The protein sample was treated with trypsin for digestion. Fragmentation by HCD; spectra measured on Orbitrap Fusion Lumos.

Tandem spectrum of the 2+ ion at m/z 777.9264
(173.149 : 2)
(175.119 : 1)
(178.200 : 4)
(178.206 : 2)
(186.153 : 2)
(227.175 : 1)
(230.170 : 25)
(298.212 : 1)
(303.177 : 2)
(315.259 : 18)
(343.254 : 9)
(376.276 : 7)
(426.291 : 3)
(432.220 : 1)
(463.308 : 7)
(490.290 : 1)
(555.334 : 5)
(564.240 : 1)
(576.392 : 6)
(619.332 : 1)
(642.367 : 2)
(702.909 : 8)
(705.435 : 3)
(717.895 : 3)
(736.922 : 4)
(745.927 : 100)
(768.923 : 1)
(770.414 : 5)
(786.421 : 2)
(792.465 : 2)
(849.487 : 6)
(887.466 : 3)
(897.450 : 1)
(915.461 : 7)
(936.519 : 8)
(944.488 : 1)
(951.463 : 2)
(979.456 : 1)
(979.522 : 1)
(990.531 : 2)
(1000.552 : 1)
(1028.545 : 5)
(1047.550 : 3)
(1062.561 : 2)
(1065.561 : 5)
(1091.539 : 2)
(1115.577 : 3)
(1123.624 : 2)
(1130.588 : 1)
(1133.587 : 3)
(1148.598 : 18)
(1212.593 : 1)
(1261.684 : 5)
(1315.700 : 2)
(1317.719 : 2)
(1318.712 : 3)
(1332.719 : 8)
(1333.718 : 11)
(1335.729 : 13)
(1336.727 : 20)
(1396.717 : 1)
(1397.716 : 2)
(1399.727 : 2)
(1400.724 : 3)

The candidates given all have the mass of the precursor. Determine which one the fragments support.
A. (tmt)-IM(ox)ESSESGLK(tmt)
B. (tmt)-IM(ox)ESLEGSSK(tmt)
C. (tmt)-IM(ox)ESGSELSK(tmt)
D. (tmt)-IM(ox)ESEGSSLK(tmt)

Final answer: C, (tmt)-IM(ox)ESGSELSK(tmt). Matching b and y ions: 8 for A, 9 for B, 13 for C and 10 for D.

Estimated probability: 0.99
Peak assignments:
cleaved tag: 230.17
a1: 315.26
b1: 343.25
y1: 376.28
b2-CH4SO: 426.29
y2: 463.31
b2: 490.29
b3-CH4SO: 555.33
y3: 576.39
b3: 619.33
b4-CH4SO: 642.37
y4: 705.44
precursor-CH4SO(2+): 745.93
precursor-H2O(2+): 768.92
b6-CH4SO: 786.42
y5: 792.47
y6: 849.49
b7-CH4SO: 915.46
y7: 936.52
a7: 951.46
b7: 979.46
b8-CH4SO: 1028.55
y8-H2O: 1047.55
y8: 1065.56
b9-CH4SO: 1115.58
y9-CH4SO: 1148.60
y9: 1212.59